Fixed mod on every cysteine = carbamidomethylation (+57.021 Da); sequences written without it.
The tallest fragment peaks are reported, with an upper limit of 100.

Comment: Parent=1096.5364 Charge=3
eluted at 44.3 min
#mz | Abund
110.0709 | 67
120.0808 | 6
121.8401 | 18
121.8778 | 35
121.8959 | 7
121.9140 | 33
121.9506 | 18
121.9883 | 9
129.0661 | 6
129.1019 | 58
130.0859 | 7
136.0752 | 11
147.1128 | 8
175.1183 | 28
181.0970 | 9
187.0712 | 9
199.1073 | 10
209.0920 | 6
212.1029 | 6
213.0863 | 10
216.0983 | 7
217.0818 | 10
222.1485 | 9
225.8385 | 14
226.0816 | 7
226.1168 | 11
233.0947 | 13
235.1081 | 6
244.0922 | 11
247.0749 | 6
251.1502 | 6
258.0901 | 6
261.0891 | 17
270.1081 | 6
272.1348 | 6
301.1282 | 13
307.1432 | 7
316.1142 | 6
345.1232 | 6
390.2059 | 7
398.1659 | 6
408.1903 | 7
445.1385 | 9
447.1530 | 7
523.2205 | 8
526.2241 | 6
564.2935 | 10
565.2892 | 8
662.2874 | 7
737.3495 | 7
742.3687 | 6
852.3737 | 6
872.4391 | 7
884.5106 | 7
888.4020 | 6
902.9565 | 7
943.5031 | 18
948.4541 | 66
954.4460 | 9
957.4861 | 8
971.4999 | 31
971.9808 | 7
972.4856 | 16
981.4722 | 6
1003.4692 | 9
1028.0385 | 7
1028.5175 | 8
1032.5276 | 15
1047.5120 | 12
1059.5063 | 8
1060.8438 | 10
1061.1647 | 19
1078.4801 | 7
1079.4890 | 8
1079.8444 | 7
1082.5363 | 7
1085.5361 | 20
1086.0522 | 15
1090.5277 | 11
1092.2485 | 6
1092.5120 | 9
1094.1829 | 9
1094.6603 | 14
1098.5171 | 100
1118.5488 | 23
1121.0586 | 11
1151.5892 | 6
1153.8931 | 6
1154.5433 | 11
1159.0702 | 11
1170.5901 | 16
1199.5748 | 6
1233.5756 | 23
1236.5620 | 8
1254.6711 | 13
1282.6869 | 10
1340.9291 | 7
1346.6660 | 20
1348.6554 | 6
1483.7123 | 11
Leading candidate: AKRN[+0.9840]SQWVPTLPNSSHHLDAVPCSTTINR
Confidence in the match: more likely than not
Other possibilities: AKRNSQ[+0.9840]WVPTLPNSSHHLDAVPCSTTINR (less likely)
Protein match: SWI/SNF-related matrix-associated actin-dependent regulator of chromatin subfamily B member 1 (SMARCB1, Q12824)
Measured neutral mass: 3286.587 Da
Fragment annotation, taking the likeliest candidate:
imm(H): 110.0709
y1: 175.1183
y2-NH3: 272.1348
internal-PCS: 345.1232
internal-PNSSH: 523.2205
y13^2: 742.3687
b7: 872.4391
b16^2: 902.9565
a8: 943.5031
y8: 948.4541
b8: 971.4999
y18^2: 1003.4692
b18^2: 1028.0385
y9: 1047.5120
b19^2: 1085.5361
parent-H2O^3: 1090.5277
y10: 1118.5488
b20^2: 1121.0586
b10-H2O: 1151.5892
y21^2: 1159.0702
b21^2: 1170.5901
y11: 1233.5756
b11: 1282.6869
y12: 1346.6660
y13: 1483.7123

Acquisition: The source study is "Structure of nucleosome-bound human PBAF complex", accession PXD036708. In terms of species, the sample is from Homo sapiens. Sample details: strain: Expi293F; material: purified recombinant PBAF complex bound to acetylated nucleosome; treatment: DSS cross-linking with ADP-BeF3. Digestion protease: trypsin. The instrument in this experiment was Q Exactive; ions were fragmented by HCD.